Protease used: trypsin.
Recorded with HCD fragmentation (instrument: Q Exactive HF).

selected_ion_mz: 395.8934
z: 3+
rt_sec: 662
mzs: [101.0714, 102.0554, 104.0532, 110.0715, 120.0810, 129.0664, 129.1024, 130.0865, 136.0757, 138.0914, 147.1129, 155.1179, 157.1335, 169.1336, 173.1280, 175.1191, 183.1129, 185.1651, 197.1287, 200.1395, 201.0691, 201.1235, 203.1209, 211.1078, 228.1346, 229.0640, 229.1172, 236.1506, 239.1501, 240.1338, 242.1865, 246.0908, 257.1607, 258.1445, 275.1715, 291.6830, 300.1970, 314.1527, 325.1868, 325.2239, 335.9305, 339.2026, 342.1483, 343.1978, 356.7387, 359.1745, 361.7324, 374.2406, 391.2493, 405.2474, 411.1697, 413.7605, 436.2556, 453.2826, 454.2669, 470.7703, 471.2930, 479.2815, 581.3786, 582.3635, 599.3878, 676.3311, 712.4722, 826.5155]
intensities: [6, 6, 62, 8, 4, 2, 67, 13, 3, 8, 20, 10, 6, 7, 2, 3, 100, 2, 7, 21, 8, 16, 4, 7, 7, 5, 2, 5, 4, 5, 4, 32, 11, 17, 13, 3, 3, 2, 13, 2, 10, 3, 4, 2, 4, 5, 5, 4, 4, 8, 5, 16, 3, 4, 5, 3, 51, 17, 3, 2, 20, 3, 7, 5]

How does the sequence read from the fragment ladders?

The neutral mass calculated from the precursor m/z 395.8934 and charge 3+ is 1184.658 Da.

Beginning at water plus a proton (19.018), read the y ions from the C-terminus:
y1 147.1129: +128.0951 = K
y2 275.1715: +128.0586 = Q
y3 374.2406: +99.0691 = V
y4 471.2930: +97.0524 = P
y5 599.3878: +128.0948 = K
y6 712.4722: +113.0844 = L/I
y7 826.5155: +114.0433 = N
Going from the last y ion to the whole peptide (MH+): 359.15 = a gap, left open

That gives {359.15}NLKPVQK; these steps do not settle the rest. L is written for L/I.

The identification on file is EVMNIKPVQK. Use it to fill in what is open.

EVM weighs 359.151, for the gap of 359.15.
The peptide's calculated mass is 1184.659 Da.

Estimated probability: 99%
Assigned peaks: 129.1024 = y1-H2O, 104.0532 = imm. M, 471.2930 = y4, 246.0908 = int MN, 200.1395 = int NI-CO, 599.3878 = y5, 147.1129 = y1, 479.2815 = y8++, 258.1445 = y2-NH3, 413.7605 = y7++, 201.1235 = a2, 325.1868 = int PVQ, 275.1715 = y2, 130.0865 = y1-NH3, 257.1607 = y2-H2O, 405.2474 = y7-NH3++, 138.0914 = y2++, 211.1078 = b2-H2O, 169.1336 = int PV-CO, 712.4722 = y6, 228.1346 = int NI, 197.1287 = int PV, 101.0714 = imm. Q, 102.0554 = a1, 359.1745 = int MNI, 826.5155 = y7, 236.1506 = y4++, 454.2669 = y4-NH3, 242.1865 = int IK, 453.2826 = y4-H2O, 374.2406 = y3, 356.7387 = y6++, 342.1483 = b3-H2O, 300.1970 = y5++, 470.7703 = y8-NH3++, 291.6830 = y5-NH3++, 229.1172 = b2, 582.3635 = y5-NH3, 325.2239 = int KPV